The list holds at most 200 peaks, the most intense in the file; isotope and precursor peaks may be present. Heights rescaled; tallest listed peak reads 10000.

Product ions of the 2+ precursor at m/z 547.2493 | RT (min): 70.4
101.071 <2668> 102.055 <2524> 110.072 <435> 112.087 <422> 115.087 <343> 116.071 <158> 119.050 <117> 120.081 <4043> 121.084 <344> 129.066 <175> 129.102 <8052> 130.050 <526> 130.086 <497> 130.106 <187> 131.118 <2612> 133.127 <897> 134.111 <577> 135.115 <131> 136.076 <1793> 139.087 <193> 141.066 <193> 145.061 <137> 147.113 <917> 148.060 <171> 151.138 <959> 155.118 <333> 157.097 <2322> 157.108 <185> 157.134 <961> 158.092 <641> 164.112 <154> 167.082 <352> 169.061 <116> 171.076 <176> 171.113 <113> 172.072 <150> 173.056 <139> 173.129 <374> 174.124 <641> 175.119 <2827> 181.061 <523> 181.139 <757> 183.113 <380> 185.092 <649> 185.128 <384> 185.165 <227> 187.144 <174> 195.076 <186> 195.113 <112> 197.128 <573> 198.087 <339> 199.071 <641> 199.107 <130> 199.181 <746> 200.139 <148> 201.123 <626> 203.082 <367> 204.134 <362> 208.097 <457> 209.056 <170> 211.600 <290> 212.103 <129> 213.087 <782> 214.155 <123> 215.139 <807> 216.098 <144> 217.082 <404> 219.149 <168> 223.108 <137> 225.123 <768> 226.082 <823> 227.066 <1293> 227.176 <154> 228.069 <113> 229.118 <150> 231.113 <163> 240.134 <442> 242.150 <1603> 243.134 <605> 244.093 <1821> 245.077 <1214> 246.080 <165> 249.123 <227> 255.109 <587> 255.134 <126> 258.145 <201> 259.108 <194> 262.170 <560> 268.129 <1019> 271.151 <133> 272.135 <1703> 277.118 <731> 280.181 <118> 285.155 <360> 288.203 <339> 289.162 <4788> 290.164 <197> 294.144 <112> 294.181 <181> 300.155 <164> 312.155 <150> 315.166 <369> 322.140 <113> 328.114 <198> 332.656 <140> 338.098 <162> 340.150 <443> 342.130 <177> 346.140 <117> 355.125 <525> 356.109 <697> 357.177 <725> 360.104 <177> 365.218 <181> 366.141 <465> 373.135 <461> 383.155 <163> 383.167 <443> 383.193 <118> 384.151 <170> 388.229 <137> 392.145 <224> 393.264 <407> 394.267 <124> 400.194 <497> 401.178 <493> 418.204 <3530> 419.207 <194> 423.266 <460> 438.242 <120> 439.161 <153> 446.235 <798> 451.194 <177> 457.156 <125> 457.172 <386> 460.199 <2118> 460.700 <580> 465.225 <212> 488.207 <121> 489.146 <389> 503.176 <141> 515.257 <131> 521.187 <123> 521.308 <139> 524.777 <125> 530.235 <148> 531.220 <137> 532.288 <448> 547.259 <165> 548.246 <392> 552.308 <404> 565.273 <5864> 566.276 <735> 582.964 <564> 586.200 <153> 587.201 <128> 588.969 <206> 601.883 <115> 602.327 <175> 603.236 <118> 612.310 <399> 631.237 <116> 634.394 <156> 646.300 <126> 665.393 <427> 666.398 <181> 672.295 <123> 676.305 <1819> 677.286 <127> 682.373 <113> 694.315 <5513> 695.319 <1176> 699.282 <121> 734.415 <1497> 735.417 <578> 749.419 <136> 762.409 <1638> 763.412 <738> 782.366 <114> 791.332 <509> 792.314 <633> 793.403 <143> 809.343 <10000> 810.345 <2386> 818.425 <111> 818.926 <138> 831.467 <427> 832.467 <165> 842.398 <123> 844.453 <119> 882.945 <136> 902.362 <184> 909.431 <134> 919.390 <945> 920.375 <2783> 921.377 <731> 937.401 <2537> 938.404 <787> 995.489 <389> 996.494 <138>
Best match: [Carbamyl]-LQDEFENR [99%]
Calculated monoisotopic mass: 1092.4836 Da
Precursor mass error: +0.4 ppm
Bond coverage: 7 of 7
Protein match: Eukaryotic translation initiation factor 4 gamma 2 (EIF4G2, P78344)
Position in protein: 171-178
Measured neutral mass: 1092.484 Da
Labelled peaks:
m/z 101.071: Imm-Q
m/z 102.055: Imm-E
m/z 112.087: Imm-R-NH3
m/z 120.081: Imm-F
m/z 121.084: Imm-F isotope
m/z 129.102: a1
m/z 130.106: a1 isotope
m/z 157.097: b1
m/z 157.108: y1-H2O
m/z 158.092: y1-NH3
m/z 175.119: y1
m/z 216.098: internal QD-CO
m/z 217.082: internal DE-CO
m/z 227.066: internal DE-H2O
m/z 228.069: internal DE-H2O isotope
m/z 244.093: internal QD
m/z 245.077: internal DE
m/z 246.080: internal DE isotope
m/z 249.123: internal EF-CO
m/z 259.108: internal EF-H2O
m/z 268.129: b2-NH3
m/z 271.151: y2-H2O
m/z 272.135: y2-NH3
m/z 277.118: internal EF
m/z 285.155: b2
m/z 289.162: y2
m/z 290.164: y2 isotope
m/z 355.125: internal QDE-H2O
m/z 373.135: internal QDE
m/z 383.155: b3-NH3
m/z 392.145: internal DEF
m/z 400.194: y3-H2O
m/z 401.178: y3-NH3
m/z 418.204: y3
m/z 419.207: y3 isotope
m/z 460.199: y7-H2O²⁺
m/z 460.700: y7-H2O²⁺ isotope
m/z 521.187: internal DEFE
m/z 547.259: y4-H2O
m/z 565.273: y4
m/z 566.276: y4 isotope
m/z 677.286: y5-NH3
m/z 694.315: y5
m/z 695.319: y5 isotope
m/z 791.332: y6-H2O
m/z 792.314: y6-NH3
m/z 809.343: y6
m/z 810.345: y6 isotope
m/z 920.375: y7-NH3
m/z 921.377: y7-NH3 isotope
m/z 937.401: y7
m/z 938.404: y7 isotope

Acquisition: organism=Homo sapiens. Experimental condition: material: T lymphocyte nuclei; extract: TiO2 phosphopeptide enrichment; silac mix: resting vs IL-2 stimulated 5 min. The digestion used trypsin. Frag. method: HCD.